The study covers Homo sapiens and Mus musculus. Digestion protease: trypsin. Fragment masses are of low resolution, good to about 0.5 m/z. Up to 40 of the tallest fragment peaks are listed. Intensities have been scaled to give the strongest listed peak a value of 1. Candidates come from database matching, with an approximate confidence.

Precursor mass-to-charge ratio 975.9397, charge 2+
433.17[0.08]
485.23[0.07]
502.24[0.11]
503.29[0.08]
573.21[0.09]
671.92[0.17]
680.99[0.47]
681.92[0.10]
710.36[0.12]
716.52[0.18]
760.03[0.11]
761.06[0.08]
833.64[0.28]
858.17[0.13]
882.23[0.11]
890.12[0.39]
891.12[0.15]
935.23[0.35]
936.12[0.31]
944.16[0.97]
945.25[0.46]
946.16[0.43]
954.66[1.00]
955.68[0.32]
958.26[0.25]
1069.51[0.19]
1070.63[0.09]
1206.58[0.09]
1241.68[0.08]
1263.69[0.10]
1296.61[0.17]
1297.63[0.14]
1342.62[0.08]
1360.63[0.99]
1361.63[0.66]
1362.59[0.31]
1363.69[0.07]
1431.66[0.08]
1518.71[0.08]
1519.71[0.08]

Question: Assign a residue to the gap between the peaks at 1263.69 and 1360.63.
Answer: The residue mass of proline (P) is 97.05, which matches the gap of 96.94.

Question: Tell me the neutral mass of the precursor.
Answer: First m/z − 1.00728, then × 2: 1949.865 Da.

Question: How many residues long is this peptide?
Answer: Residue count: 17.

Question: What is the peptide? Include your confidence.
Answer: {"[+43.0058]-ELFSAPGHTEESM[+15.9949]TIDK": "85%", "something unlisted": "15%"}

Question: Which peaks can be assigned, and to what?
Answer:
mz,ion
433.17,b3
502.24,b4-H2O
573.21,b5-H2O
671.92,y12-H2O++
680.99,y12++
710.36,y6
716.52,y13++
760.03,y14++
833.64,y15++
882.23,b8
890.12,y16++
1069.51,y9
1070.63,y9 M+1
1206.58,y10
1241.68,b11
1263.69,y11
1342.62,y12-H2O
1360.63,y12
1361.63,y12 M+1
1431.66,y13
1518.71,y14
1519.71,y14 M+1